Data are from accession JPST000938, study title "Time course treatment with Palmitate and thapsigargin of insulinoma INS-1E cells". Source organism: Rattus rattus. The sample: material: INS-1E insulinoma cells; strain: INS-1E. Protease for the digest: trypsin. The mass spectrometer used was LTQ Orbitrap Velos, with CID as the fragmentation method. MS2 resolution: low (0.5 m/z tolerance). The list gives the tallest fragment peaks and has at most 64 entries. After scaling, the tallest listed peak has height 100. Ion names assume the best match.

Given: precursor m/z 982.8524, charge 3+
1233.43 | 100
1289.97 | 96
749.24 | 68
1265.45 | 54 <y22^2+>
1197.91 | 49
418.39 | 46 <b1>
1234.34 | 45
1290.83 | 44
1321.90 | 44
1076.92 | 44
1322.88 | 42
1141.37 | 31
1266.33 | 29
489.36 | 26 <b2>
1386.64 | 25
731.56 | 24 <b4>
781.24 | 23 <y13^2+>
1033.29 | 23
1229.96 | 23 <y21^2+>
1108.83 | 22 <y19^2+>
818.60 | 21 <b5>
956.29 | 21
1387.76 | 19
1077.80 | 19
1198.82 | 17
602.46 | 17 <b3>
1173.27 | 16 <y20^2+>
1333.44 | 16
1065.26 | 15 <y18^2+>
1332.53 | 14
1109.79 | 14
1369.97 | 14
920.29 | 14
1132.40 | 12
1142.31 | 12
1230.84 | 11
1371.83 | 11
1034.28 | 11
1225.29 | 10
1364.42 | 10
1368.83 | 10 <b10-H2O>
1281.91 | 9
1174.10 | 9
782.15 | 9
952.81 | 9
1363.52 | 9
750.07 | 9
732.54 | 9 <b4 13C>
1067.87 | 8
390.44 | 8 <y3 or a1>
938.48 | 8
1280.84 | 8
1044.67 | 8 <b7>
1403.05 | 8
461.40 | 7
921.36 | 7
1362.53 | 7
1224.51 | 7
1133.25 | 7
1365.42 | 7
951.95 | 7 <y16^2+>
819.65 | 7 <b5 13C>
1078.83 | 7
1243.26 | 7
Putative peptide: (+304.21)-LALESPEVQDLQLEREM(+15.99)ALATNR, probability 99%
Calculated monoisotopic mass: 2945.5435 Da
Precursor mass error: -2.8 ppm
Protein match: Vacuolar protein sorting 37C (Yeast) (Predicted) (Vps37c, M0R461)
Residues: 25-47
Order taken from the database: P6-E7, V8-D10, L11-R23